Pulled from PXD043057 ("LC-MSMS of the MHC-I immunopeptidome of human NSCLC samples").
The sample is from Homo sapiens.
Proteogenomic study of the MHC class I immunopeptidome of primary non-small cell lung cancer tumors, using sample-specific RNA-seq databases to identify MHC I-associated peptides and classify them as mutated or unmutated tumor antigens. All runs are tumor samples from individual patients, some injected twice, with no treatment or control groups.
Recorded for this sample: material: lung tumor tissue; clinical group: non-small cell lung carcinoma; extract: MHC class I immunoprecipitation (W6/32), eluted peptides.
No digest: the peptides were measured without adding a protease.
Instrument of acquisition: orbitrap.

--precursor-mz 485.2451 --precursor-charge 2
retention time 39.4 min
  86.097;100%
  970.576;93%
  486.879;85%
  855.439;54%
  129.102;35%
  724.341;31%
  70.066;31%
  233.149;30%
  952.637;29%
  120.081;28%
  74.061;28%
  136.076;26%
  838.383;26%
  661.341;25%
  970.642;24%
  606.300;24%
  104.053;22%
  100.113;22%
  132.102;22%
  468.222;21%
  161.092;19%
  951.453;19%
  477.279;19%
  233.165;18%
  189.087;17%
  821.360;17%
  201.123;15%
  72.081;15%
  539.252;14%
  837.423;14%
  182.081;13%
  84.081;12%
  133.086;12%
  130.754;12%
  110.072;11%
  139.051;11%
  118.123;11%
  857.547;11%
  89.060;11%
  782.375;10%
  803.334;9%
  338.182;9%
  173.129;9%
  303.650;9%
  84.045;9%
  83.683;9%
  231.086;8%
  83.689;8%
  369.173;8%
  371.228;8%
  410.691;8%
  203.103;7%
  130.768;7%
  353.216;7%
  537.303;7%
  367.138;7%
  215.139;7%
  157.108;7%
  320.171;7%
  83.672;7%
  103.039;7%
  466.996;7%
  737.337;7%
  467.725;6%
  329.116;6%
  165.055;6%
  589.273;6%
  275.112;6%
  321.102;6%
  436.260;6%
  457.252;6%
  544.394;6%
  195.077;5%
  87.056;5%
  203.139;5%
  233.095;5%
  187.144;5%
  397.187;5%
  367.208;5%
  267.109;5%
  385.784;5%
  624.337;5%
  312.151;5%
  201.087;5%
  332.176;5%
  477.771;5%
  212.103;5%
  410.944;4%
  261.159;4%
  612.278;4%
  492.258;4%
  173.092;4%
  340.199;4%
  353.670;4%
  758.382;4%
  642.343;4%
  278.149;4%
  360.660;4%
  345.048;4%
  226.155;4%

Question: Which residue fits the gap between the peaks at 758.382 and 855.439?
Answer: The interval measures 97.057 and matches proline (P), residue mass 97.053.

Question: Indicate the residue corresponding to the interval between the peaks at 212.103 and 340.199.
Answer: Delta = 128.096; match: lysine (K) (residue mass 128.095).

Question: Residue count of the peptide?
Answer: It has 8 residues.

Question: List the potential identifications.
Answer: {"NPKEHMTL": "99%"}

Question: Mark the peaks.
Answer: {"Imm-P": 70.066, "Imm-T": 74.061, "Imm-E-H2O": 84.045, "Imm-K-NH3": 84.081, "Imm-L/I": 86.097, "a1": 87.056, "Imm-M": 104.053, "Imm-H": 110.072, "y1": 132.102, "b2-NH3": 195.077, "b2": 212.103, "y2-H2O": 215.139, "y2": 233.149, "b5++": 303.650, "b3": 340.199, "b6-NH3++": 360.660, "b6++": 369.173, "b7-H2O++": 410.691, "PKEH internal": 492.258, "b5-NH3": 589.273, "b5": 606.300, "y5-H2O": 612.278, "PKEHMT internal": 724.341, "b6": 737.337, "y6": 758.382, "b7-NH3": 821.360, "y7-H2O": 837.423, "b7": 838.383, "y7": 855.439}

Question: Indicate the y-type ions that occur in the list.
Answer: y1, y2, y6 and y7.

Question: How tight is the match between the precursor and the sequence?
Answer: We calculate m/z 485.2448, so the error is +0.7 ppm.

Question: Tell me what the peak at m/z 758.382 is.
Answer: The ion at m/z 758.382 is y6, corresponding to the last 6 residues (KEHMTL), charge 1+.